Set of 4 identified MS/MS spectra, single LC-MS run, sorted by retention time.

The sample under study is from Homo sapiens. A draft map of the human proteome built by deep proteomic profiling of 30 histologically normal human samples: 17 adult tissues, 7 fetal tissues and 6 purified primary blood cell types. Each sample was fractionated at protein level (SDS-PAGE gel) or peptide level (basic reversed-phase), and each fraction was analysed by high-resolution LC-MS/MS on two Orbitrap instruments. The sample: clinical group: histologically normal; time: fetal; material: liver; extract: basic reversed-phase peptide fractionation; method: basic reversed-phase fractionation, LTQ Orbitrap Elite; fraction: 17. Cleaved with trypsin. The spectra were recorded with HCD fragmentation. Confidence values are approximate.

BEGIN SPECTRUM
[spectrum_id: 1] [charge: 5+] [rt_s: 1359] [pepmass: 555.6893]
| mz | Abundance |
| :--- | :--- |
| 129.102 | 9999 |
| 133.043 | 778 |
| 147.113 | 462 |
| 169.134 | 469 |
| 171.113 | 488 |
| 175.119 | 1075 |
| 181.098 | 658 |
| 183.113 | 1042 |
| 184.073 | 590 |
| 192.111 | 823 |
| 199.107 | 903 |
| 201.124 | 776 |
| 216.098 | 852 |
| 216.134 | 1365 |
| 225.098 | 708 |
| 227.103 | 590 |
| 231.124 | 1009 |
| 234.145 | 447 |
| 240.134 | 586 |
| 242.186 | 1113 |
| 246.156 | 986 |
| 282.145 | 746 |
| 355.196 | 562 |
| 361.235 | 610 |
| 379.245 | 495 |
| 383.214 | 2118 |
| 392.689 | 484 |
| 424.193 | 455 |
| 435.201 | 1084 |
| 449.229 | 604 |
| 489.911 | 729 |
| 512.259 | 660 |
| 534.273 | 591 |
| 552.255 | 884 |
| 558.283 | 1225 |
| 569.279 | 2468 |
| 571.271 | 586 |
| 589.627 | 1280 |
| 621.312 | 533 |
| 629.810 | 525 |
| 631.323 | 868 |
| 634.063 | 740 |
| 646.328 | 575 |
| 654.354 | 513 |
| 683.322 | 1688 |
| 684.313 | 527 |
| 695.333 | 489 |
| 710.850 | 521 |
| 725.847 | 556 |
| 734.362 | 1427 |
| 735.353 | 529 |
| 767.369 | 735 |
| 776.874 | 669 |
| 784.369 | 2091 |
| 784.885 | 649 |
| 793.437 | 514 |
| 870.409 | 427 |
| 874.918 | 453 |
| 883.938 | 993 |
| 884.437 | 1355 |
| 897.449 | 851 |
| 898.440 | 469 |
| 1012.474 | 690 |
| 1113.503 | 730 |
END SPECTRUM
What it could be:
1. LKHSQAQSKPTTPEKTDLTNGEHAR (confident)
Chemical formula: C116H192N38O41
Theoretical neutral mass: 2773.4107 Da
Mass error: -0.2 ppm
Explained intensity: 54%
Peaks accounted for:
- 175.119: y1
- 246.156: y2
- 383.214: y3
- 192.111: y3(2+)
- 512.259: y4
- 569.279: y5
- 683.322: y6
- 784.369: y7
- 392.689: y7(2+)
- 897.449: y8
- 449.229: y8(2+)
- 1012.474: y9
- 621.312: y11(2+)
- 734.362: y13(2+)
- 489.911: y13(3+)
- 784.885: y14(2+)
- 883.938: y16(2+)
- 589.627: y16(3+)
- 242.186: b2
- 379.245: b3
- 793.437: b7
- 654.354: b12(2+)
- 552.255: y5-17
- 725.847: y13-17(2+)
- 361.235: b3-18
- 171.113: internal PT-28
- 181.098: internal PT-18
- 199.107: internal PT
- 216.098: internal SQ
- 216.134: internal SK
- 225.098: internal HS
- 227.103: internal PE
- 355.196: internal PEK
- 424.193: internal HSQA
- 571.271: internal PEKTD
- 884.437: y16(2+) 13C

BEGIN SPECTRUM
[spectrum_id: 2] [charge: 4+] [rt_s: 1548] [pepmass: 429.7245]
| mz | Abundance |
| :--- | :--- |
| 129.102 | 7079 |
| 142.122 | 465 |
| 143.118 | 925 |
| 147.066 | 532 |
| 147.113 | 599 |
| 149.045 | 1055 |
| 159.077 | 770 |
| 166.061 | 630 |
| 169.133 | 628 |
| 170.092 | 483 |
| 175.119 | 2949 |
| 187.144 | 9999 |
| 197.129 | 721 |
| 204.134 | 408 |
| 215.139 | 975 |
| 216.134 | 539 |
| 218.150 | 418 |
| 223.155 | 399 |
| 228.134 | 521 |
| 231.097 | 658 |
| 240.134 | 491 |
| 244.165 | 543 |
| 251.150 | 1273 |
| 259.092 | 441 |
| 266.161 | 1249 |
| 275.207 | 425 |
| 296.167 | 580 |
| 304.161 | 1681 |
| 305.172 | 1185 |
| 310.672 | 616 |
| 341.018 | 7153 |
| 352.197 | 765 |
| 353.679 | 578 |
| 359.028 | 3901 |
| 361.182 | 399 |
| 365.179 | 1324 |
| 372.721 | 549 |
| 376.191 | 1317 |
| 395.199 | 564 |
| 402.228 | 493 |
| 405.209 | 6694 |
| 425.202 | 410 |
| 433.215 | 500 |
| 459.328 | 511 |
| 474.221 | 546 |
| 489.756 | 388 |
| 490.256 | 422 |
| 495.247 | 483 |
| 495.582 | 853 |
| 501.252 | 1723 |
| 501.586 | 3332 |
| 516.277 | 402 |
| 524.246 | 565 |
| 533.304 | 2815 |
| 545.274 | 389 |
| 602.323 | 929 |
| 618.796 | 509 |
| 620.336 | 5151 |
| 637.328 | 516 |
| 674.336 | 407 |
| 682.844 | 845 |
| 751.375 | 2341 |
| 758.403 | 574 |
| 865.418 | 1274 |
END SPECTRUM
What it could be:
1. TLHKEELNMSKTER (confident)
Chemical formula: C71H122N22O25S
Theoretical neutral mass: 1714.8672 Da
Mass error: +1.0 ppm
Explained intensity: 59%
Peaks accounted for:
- 175.119: y1
- 304.161: y2
- 405.209: y3
- 533.304: y4
- 620.336: y5
- 310.672: y5(2+)
- 751.375: y6
- 376.191: y6(2+)
- 865.418: y7
- 433.215: y7(2+)
- 489.756: y8(2+)
- 618.796: y10(2+)
- 682.844: y11(2+)
- 501.252: y12(3+)
- 215.139: b2
- 352.197: b3
- 305.172: b5(2+)
- 395.199: b10(3+)
- 516.277: y4-17
- 602.323: y5-18
- 545.274: y9-18(2+)
- 674.336: y11-17(2+)
- 197.129: b2-18
- 296.167: b5-18(2+)
- 361.182: b6-17(2+)
- 187.144: a2
- 216.134: internal SK
- 223.155: internal LH-28
- 228.134: internal LN
- 231.097: internal TE
- 251.150: internal LH
- 259.092: internal EE
- 266.161: internal HK
- 524.246: internal HKEE
- 490.256: y8(2+) 13C

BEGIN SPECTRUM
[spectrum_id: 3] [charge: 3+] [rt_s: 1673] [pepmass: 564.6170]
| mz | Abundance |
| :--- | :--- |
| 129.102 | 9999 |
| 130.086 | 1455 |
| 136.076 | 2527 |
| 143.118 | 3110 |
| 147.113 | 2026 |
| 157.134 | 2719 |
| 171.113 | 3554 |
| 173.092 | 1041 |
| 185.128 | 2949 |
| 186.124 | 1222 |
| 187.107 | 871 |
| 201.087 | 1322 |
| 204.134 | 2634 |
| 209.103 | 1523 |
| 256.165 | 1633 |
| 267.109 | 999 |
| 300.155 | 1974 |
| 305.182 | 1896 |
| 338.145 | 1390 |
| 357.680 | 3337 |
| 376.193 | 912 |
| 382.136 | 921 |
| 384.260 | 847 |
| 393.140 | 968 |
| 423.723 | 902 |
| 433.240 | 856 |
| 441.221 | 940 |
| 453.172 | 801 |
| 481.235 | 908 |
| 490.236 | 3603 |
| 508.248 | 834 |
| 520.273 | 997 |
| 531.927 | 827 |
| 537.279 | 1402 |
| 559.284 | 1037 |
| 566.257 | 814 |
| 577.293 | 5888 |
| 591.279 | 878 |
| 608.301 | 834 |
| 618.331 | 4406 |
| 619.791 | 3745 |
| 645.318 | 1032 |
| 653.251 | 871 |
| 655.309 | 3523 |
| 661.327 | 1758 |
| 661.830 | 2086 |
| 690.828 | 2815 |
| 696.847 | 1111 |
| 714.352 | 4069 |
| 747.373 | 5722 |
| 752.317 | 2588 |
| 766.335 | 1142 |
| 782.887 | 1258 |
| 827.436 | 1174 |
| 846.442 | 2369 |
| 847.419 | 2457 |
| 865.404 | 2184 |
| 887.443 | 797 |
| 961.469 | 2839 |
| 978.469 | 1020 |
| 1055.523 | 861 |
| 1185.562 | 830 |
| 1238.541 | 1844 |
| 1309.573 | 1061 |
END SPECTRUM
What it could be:
1. VAEAHEN(+0.98)IIHGSGATGK (confident)
Chemical formula: C71H114N22O26
Theoretical neutral mass: 1690.8275 Da
Mass error: +1.0 ppm
Explained intensity: 53%
Peaks accounted for:
- 147.113: y1
- 204.134: y2
- 305.182: y3
- 433.240: y5
- 520.273: y6
- 577.293: y7
- 714.352: y8
- 357.680: y8(2+)
- 827.436: y9
- 661.327: y13(2+)
- 696.847: y14(2+)
- 171.113: b2
- 300.155: b3
- 508.248: b5
- 752.317: b7
- 865.404: b8
- 129.102: y1-18
- 130.086: y1-17
- 186.124: y2-18
- 187.107: y2-17
- 559.284: y7-18
- 490.236: b5-18
- 961.469: b9-17
- 481.235: b9-17(2+)
- 143.118: a2
- 338.145: internal EAH
- 382.136: internal HEN(+0.98)
- 453.172: internal AHEN(+0.98)
- 661.830: y13(2+) 13C

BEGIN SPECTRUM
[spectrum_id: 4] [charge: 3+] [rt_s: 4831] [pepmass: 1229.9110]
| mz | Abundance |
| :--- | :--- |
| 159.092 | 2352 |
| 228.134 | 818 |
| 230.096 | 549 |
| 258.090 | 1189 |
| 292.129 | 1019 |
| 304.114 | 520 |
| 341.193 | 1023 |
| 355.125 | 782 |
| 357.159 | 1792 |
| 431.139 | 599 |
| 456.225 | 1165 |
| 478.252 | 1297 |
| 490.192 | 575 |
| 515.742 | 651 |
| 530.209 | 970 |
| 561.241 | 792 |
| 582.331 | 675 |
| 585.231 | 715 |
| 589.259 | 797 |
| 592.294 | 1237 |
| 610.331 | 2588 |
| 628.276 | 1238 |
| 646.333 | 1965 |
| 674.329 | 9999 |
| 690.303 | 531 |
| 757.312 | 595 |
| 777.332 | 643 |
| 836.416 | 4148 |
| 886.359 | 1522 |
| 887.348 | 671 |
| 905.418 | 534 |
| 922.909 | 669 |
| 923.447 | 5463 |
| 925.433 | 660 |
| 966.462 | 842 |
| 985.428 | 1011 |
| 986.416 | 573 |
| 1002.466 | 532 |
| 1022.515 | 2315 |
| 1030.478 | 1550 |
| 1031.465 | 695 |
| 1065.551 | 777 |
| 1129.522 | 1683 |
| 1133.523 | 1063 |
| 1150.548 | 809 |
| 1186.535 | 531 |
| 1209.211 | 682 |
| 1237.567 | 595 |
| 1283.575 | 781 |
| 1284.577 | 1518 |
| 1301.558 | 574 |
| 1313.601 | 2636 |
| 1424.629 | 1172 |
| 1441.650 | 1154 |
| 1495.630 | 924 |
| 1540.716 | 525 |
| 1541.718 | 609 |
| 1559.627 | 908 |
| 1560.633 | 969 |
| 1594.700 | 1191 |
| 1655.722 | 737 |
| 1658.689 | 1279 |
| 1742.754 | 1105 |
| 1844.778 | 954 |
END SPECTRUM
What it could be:
1. GRM(+15.99)EAIPC(+57.02)VVGDEEVWTSDVQYQVSPFNHGHK (probable)
Chemical formula: C160H239N45O52S2
Theoretical neutral mass: 3686.6882 Da
Mass error: +6.2 ppm
Explained intensity: 62%
Peaks accounted for:
- 341.193: y3
- 478.252: y4
- 592.294: y5
- 836.416: y7
- 923.447: y8
- 1022.515: y9
- 1129.522: y19(2+)
- 561.241: b5
- 674.329: b6
- 1030.478: b9
- 515.742: b9(2+)
- 922.909: b16(2+)
- 610.331: b6-64
- 1065.551: b10-64
- 1283.575: b12-18
- 1284.577: b12-17
- 646.333: a6
- 228.134: internal VQ
- 230.096: internal PC(+57.02)-28
- 258.090: internal PC(+57.02)
- 292.129: internal QY
- 304.114: internal TSD
- 357.159: internal PC(+57.02)V
- 431.139: internal GDEE
- 456.225: internal PC(+57.02)VV
- 490.192: internal WTSD
- 628.276: internal PC(+57.02)VVGD
- 159.092: imm(W)